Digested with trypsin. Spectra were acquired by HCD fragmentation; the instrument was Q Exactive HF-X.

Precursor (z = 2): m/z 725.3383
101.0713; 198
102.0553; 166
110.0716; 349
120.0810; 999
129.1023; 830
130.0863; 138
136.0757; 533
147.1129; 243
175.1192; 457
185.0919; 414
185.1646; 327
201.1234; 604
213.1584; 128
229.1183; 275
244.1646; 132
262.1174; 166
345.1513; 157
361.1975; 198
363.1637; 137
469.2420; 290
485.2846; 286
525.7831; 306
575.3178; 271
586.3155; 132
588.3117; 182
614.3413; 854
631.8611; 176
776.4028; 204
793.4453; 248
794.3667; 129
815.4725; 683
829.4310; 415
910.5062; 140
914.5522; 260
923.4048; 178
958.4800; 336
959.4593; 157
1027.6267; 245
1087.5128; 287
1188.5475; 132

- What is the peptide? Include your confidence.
  GGFTEESQPGVWR (almost certain)

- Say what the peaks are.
  101.0713 [imm(Q)] | 102.0553 [imm(E)] | 120.0810 [imm(F)] | 175.1192 [y1+] | 262.1174 [b3+] | 345.1513 [b4-H2O+] | 361.1975 [y2+] | 363.1637 [b4+] | 614.3413 [y5+] | 829.4310 [y7+] | 958.4800 [y8+] | 1087.5128 [y9+] | 1188.5475 [y10+]

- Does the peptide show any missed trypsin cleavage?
  It has none.

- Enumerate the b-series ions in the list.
  b3 and b4.